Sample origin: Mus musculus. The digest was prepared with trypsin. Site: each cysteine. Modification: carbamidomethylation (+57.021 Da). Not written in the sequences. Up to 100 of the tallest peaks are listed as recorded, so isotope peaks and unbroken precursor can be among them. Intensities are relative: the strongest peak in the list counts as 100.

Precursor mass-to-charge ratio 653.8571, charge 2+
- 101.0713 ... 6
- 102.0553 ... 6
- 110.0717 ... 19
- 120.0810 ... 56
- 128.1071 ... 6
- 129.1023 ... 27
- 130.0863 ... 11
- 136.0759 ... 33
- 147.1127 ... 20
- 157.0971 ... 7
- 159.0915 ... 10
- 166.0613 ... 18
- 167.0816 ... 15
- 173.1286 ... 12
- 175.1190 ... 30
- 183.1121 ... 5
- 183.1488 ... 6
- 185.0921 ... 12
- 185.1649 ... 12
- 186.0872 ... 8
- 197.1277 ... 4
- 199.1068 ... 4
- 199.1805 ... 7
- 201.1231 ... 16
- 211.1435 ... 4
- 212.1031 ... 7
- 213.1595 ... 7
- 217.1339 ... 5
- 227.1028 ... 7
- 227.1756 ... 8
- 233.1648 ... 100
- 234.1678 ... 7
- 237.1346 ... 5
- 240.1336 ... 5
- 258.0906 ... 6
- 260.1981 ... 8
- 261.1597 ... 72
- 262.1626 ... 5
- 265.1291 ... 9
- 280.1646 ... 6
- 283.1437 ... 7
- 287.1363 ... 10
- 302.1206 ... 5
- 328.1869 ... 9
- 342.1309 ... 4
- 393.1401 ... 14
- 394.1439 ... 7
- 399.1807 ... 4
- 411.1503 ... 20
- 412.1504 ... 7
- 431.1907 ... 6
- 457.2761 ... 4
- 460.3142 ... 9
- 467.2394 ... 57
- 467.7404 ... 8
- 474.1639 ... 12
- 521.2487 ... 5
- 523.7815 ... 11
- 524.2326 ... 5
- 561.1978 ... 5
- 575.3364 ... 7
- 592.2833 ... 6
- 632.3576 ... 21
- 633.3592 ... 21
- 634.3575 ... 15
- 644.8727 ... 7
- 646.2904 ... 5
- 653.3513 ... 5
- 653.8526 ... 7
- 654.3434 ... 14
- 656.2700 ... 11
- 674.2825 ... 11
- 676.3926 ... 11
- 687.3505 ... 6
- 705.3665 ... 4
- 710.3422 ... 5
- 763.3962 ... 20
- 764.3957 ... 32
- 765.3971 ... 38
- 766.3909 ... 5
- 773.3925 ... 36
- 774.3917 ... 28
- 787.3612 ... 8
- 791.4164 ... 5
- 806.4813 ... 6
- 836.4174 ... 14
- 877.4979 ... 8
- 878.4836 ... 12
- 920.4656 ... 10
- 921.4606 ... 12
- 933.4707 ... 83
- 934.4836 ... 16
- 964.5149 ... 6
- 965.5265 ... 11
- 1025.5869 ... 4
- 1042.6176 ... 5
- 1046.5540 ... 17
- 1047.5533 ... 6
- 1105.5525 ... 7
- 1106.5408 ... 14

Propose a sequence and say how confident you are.
FILPCTDSLIK (confident)

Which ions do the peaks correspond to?
* 120.0810 = imm(F)
* 129.1023 = y1-H2O
* 130.0863 = y1-NH3
* 147.1127 = y1
* 233.1648 = a2
* 234.1678 = a2 13C
* 260.1981 = y2
* 261.1597 = b2
* 262.1626 = b2 13C
* 460.3142 = y4
* 467.2394 = y8++
* 467.7404 = y8++ 13C
* 474.1639 = internal PCTD
* 523.7815 = y9++
* 561.1978 = internal PCTDS
* 575.3364 = y5
* 653.8526 = prec++
* 674.2825 = internal PCTDSL
* 676.3926 = y6
* 836.4174 = y7
* 933.4707 = y8
* 1046.5540 = y9
* 1047.5533 = y9 13C

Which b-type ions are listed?
b2.

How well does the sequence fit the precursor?
The deviation from the calculated m/z of 653.8574 is -0.5 ppm.

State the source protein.
Stomatin (Stom, P54116), residues 83 to 93.